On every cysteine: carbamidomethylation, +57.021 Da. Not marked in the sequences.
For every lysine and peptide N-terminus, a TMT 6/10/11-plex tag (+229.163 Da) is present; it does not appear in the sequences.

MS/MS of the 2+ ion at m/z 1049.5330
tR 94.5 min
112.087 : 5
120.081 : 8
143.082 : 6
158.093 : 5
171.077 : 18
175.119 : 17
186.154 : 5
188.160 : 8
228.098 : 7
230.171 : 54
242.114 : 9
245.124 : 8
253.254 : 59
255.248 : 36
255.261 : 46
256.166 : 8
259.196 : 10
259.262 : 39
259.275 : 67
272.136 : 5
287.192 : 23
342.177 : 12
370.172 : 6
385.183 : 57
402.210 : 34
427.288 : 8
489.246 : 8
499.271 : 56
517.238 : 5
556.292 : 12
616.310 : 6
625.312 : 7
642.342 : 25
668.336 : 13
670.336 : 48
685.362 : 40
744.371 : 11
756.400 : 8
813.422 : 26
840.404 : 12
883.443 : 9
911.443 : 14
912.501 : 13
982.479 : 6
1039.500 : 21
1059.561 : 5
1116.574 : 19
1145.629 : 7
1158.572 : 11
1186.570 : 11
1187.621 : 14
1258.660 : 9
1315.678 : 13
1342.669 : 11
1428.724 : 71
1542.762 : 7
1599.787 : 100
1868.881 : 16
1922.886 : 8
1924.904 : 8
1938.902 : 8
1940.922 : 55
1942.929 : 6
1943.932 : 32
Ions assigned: 112.087 imm R-NH3, 120.081 imm F, 143.082 int(AA), 158.093 y1-NH3, 171.077 int(P[Oxidation]G), 175.119 y1, 228.098 int(NP[Oxidation]), 230.171 intact tag, 242.114 int(P[Oxidation]GA), 259.196 a1, 272.136 y3-NH3, 287.192 b1, 370.172 int(P[Oxidation]GAAG), 385.183 y4-NH3, 402.210 y4, 499.271 b3, 517.238 int(P[Oxidation]GAAGF), 556.292 b4, 642.342 a5, 668.336 y7-NH3, 670.336 b5, 685.362 y7, 756.400 y8, 813.422 y9, 840.404 b7, 883.443 a8, 911.443 b8, 982.479 b9, 1039.500 b10, 1059.561 y11, 1116.574 y12, 1158.572 a11, 1186.570 b11, 1187.621 y13, 1258.660 y14, 1315.678 y15, 1342.669 b13, 1428.724 y16, 1542.762 y17, 1599.787 y18
Top hit: GPDGNP[Oxidation]GAAGFVGAP[Oxidation]GIP[Oxidation]GGR (0.75); alternatively another sequence or form (0.25)

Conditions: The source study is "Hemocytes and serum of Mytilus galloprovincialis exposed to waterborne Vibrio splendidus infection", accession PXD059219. The biological source of the sample is Mytilus galloprovincialis. The enzyme used for digestion was trypsin. The peptides were measured on LTQ Orbitrap Elite.